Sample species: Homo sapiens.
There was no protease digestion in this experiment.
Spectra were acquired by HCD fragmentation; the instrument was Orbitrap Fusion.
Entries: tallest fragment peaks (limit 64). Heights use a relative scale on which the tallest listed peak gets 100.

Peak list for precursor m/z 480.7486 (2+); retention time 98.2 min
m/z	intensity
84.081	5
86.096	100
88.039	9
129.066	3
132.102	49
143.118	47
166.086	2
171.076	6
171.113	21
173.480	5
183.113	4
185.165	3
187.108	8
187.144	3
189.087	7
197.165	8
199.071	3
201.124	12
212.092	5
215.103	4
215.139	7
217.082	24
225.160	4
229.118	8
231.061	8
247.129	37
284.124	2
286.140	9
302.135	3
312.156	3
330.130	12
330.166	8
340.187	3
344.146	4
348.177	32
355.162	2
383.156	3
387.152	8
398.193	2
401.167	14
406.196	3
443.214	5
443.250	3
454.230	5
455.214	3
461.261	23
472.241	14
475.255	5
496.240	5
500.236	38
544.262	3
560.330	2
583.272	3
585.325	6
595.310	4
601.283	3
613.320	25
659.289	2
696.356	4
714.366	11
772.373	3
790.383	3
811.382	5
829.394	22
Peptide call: GLDDVITDL [0.99]
Molecular formula: C41H69N9O17
Intensity explained: 84%
Protein: Outer mitochondrial transmembrane helix translocase (ATAD1, Q8NBU5)
Residues: 95-103
Taxon: Homo sapiens
Precursor neutral mass: 959.483 Da
Identified fragments: 132.102: y1 +L, 247.129: y2 +D, 348.177: y3 +T, 461.261: y4 +I, 560.330: y5 +V, 790.383: y7 +DD, 171.113: b2 +GL, 286.140: b3 +D, 401.167: b4 +D, 500.236: b5 +V, 613.320: b6 +I, 714.366: b7 +T, 829.394: b8 +D, 229.118: y2-H2O, 330.166: y3-H2O, 443.250: y4-H2O, 772.373: y7-H2O, 383.156: b4-H2O, 595.310: b6-H2O, 696.356: b7-H2O, 811.382: b8-H2O, 143.118: a2, 472.241: a5, 585.325: a6, 187.108: DV-CO internal, 187.144: IT-CO internal, 189.087: TD-CO internal, 199.071: TD-H2O internal, 215.103: DV internal, 215.139: IT internal, 217.082: TD internal, 231.061: DD internal, 330.130: DDV internal, 344.146: LDD internal, 443.214: LDDV internal, 86.096: L/I immonium, 88.039: D immonium